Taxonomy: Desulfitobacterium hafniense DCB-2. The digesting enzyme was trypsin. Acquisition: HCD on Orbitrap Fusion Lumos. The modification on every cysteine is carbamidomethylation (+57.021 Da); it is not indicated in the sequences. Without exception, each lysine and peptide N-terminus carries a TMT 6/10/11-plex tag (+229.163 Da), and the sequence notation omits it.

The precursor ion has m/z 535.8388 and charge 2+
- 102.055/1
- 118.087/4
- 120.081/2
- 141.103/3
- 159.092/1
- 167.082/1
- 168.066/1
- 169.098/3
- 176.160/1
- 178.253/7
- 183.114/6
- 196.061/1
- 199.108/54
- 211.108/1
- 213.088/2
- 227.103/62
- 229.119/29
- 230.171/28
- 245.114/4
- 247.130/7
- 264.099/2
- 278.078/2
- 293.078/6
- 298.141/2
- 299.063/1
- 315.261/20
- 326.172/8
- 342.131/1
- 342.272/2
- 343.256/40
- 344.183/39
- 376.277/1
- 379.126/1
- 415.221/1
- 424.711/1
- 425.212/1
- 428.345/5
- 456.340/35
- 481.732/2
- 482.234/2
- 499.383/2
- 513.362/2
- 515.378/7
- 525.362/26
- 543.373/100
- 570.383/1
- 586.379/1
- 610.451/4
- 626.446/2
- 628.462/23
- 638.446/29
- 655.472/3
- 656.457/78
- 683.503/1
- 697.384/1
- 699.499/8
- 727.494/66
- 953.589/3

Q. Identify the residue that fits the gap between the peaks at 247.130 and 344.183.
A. Observed difference: 97.053. Matching residue: proline (P). Residue mass: 97.053.

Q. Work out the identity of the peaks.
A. y1 +V at 118.09; y2 +E at 247.13; y3 +P at 344.18; y4 +A at 415.22; b1 +I at 343.26; b2 +I at 456.34; b3 +S at 543.37; b4 +L at 656.46; b5 +A at 727.49; b7 +PE at 953.59; y2-H2O at 229.12; y3-H2O at 326.17; b3-H2O at 525.36; b4-H2O at 638.45; a1 at 315.26; a2 at 428.35; a3 at 515.38; a4 at 628.46; a5 at 699.50; int AP-CO at 141.10; int AP at 169.10; int PE-CO at 199.11; int PE at 227.10; int APE at 298.14; Imm-E at 102.06; whole tag at 230.17

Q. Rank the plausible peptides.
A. IISLAPEV
Certainty: very high
Alternatives: none close

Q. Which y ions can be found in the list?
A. y1, y2, y3 and y4.

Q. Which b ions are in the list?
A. b1, b2, b3, b4, b5 and b7.

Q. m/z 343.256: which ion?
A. The ion b1 gives the peak at m/z 343.256; it corresponds to the first residue (I), charge 1+.